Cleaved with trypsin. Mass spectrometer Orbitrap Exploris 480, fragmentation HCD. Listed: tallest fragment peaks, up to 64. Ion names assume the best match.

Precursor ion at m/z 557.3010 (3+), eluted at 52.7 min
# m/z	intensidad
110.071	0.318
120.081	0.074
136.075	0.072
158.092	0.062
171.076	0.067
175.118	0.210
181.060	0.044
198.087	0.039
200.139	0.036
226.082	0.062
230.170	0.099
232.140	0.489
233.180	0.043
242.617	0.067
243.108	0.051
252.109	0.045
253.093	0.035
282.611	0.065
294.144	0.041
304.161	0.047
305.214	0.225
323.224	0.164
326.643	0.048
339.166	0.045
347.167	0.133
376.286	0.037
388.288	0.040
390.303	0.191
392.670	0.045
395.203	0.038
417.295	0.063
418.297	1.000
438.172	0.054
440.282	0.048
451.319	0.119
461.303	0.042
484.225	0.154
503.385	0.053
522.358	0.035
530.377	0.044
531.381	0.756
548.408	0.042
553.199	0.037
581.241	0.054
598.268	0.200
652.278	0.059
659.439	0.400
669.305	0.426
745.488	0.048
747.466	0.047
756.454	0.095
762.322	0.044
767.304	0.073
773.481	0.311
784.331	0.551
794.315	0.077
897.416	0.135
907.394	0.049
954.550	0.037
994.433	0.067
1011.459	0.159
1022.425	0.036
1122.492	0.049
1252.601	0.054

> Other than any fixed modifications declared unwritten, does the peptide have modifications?
Yes; a TMTpro tag on the N-terminus.

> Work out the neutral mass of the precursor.
Neutral mass: 1668.881 Da; formula: (m/z − 1.00728) × 3.

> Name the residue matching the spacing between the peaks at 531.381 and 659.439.
Observed 128.058, residue mass 128.059, matched to glutamine (Q).

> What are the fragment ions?
110.071	H immonium
158.092	y1-NH3
175.118	y1
232.140	y2
242.617	y4++
243.108	int(QN)
252.109	int(NH)
253.093	int(HD)
305.214	tag ion
326.643	y6-NH3++
347.167	y3
390.303	a1
392.670	y7++
418.297	b1
438.172	int(DANH)
484.225	y4
503.385	a2
531.381	b2
581.241	y5-NH3
598.268	y5
652.278	y6-NH3
659.439	b3
669.305	y6
745.488	a4
756.454	b4-NH3
767.304	y7-NH3
773.481	b4
784.331	y7
897.416	y8
994.433	y9-NH3
1011.459	y9
1122.492	y10-NH3
1252.601	y11

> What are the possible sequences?
[+304.2071]-LIQNLDANHDGR (confident, 99%)

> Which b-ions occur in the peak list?
b1, b2, b3 and b4.

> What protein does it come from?
Protein S100-A16 (S100A16, Q96FQ6), residues 62 to 73.

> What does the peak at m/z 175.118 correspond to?
The peak at m/z 175.118 is assigned to y1, which represents the last residue (R), charge 1+.